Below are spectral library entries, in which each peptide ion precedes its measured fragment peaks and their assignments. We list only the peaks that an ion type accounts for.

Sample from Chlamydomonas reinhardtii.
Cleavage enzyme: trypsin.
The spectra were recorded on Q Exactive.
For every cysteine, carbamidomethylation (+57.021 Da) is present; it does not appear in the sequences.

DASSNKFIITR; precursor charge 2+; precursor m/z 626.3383
- 159.077=100 <a2>
- 175.120=46 <y1>
- 187.072=71 <b2>
- 256.092=36 <b3-H2O>
- 276.166=24 <y2>
- 389.251=75 <y3>
- 502.333=91 <y4>
- 533.308=52 <y9++>
- 649.407=95 <y5>
Est. probability: 0.99

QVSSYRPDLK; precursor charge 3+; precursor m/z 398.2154
- 84.045=24 <imm Q-NH3>
- 84.081=79 <imm K-NH3>
- 86.097=25 <imm L/I>
- 101.071=12 <a1>
- 101.108=4 <imm K>
- 129.102=86 <y1-H2O>
- 130.086=57 <y1-NH3>
- 136.076=10 <imm Y>
- 147.113=87 <y1>
- 200.139=21 <a2>
- 210.124=20 <b2-H2O>
- 211.108=11 <b2-NH3>
- 242.187=14 <y2-H2O>
- 243.170=5 <y2-NH3>
- 260.197=100 <y2>
- 297.155=4 <b3-H2O>
- 298.139=5 <b3-NH3>
- 369.186=4 <internal RPD>
- 407.204=2 <internal SYR>
- 439.738=3 <y7++>
- 454.265=3 <y4-H2O>
- 458.220=36 <b8-H2O++>
- 472.279=5 <y4>
- 483.257=18 <y8++>
- 494.236=6 <internal SSYR>
- 514.760=4 <b9-H2O++>
- 523.776=4 <b9++>
- 532.251=15 <internal YRPD>
- 628.372=3 <y5>
- 791.439=4 <y6>
- 878.464=4 <y7>
- 916.414=5 <b8-NH3>
- 965.518=2 <y8>
Est. probability: 0.99